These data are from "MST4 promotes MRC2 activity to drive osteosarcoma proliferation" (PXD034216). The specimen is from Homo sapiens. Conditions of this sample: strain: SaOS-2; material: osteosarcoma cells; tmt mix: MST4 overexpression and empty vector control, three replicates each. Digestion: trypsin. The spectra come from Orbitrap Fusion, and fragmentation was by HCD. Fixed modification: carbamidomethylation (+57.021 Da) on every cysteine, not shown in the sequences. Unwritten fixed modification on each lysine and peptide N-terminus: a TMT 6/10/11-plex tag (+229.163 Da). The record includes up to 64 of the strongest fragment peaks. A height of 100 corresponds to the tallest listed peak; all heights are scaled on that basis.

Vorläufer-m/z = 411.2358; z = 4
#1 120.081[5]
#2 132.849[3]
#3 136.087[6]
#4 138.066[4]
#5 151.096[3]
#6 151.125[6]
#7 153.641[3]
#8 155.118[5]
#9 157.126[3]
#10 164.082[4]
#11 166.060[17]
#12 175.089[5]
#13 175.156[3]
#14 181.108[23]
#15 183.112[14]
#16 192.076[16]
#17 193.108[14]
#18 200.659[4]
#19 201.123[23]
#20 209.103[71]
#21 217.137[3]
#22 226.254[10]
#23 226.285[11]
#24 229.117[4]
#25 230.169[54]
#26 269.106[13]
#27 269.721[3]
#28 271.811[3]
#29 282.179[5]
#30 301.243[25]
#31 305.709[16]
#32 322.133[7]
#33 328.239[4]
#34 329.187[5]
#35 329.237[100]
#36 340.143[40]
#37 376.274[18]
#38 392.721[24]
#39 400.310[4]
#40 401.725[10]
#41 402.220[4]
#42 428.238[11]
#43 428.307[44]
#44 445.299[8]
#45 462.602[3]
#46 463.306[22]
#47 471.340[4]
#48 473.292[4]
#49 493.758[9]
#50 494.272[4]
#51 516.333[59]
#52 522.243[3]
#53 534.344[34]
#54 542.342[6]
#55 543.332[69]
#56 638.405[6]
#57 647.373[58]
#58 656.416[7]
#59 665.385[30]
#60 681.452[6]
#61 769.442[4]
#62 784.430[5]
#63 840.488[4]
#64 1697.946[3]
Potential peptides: none found
Observed mass: 1640.914 Da